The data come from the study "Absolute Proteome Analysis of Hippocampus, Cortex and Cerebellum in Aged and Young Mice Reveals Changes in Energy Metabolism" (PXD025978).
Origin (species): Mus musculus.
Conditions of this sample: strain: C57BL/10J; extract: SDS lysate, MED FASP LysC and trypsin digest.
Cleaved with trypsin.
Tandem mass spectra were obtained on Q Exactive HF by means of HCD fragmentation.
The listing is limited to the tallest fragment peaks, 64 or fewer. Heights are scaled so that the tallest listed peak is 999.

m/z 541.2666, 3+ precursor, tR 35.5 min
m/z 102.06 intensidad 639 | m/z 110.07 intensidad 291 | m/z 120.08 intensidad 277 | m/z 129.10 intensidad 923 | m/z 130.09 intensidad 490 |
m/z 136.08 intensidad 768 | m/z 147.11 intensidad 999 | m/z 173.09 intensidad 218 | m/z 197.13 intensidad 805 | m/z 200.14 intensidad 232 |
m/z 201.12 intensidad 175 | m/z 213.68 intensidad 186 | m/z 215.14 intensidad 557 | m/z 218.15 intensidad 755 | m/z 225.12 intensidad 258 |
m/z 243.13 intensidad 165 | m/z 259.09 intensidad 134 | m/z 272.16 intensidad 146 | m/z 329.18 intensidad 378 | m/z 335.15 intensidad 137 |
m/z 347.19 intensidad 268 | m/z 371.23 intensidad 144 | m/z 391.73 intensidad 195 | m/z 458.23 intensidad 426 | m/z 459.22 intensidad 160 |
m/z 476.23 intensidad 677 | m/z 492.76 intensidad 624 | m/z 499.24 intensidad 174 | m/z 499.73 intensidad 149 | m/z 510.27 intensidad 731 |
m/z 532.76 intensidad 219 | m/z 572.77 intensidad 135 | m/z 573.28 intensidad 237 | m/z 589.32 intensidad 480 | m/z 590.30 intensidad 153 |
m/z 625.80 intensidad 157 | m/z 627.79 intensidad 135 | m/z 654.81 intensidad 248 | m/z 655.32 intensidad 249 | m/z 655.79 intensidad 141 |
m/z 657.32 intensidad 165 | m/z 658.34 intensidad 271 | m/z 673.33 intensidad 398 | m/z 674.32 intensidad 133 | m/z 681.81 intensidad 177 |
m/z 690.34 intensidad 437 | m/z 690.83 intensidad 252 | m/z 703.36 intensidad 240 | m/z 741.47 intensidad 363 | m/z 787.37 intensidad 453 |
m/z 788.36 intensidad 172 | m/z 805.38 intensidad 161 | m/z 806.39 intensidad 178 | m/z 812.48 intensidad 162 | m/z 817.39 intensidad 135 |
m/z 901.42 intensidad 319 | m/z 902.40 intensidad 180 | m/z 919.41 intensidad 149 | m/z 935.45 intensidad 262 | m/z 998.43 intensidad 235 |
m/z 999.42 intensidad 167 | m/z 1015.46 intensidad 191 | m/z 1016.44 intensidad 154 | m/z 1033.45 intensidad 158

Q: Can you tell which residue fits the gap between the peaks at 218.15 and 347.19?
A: The step is 129.04; glutamate (E) has residue mass 129.04 and matches it.

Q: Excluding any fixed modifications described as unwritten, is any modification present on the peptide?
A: None to report.

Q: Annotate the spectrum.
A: y1 +K = 147.11; y2 +A = 218.15; y3 +E = 347.19; y4 +E = 476.23; y5 +L = 589.32; y6 +N = 703.36; y7 +N = 817.39; y10++ +RYN = 625.80; y11++ +E = 690.34; b2 +EL = 243.13; b6 = 805.38; b7 +N = 919.41; y1-H2O = 129.10; y1-NH3 = 130.09; y2-H2O = 200.14; y2-NH3 = 201.12; y3-H2O = 329.18; y4-H2O = 458.23; y11-NH3++ = 681.81; b2-H2O = 225.12; b4-H2O = 510.27; b5-H2O = 673.33; b5-NH3 = 674.32; b6-H2O = 787.37; b6-NH3 = 788.36; b7-H2O = 901.42; b7-NH3 = 902.40; b8-H2O = 1015.46; b8-NH3 = 1016.44; a1 = 102.06; a2 = 215.14; internal EE = 259.09; immonium Y = 136.08

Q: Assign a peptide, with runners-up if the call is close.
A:
  ELERYNNNLEEAK (secure, 99%)

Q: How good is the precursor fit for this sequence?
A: Compared with the calculated m/z (541.2654), the error amounts to +2.2 ppm.

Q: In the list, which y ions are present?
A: y1, y2, y3, y4, y5, y6, y7, y10 and y11.